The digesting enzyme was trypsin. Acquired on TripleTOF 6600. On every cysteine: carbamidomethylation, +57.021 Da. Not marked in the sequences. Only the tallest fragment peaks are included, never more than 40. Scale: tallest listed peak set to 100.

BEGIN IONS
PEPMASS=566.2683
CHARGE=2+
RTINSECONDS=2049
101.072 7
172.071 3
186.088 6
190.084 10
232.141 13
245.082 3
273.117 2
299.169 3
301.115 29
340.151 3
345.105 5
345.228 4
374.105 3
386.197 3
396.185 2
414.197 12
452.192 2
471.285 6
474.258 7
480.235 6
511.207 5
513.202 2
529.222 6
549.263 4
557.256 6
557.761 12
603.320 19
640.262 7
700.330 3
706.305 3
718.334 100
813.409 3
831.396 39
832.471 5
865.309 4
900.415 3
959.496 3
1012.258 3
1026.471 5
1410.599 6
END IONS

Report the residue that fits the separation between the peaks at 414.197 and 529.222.
Gap: 115.025 | Match: aspartate (D) | Residue mass: 115.027

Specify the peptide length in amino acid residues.
Number of residues: 10.

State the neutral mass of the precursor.
From (m/z − 1.00728) × 2 we get 1130.522 Da.

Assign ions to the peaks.
| m/z | ion |
|---|---|
| 232.14 | y2 +GR |
| 345.23 | y3 +L |
| 474.26 | y4 +E |
| 603.32 | y5 +E |
| 718.33 | y6 +D |
| 959.50 | y8 +QL |
| 480.24 | y8++ |
| 301.12 | b3 +DGQ |
| 414.20 | b4 +L |
| 529.22 | b5 +D |
| 700.33 | y6-H2O |
| 813.41 | y7-H2O |
| 396.19 | b4-H2O |
| 511.21 | b5-H2O |
| 640.26 | b6-H2O |
| 273.12 | a3 |
| 557.26 | parent-H2O++ |
| 557.76 | parent-NH3++ |
| 186.09 | int GQ |
| 299.17 | int GQL |
| 101.07 | Imm-Q |

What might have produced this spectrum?
DGQLDEELGR
ID confidence: 0.99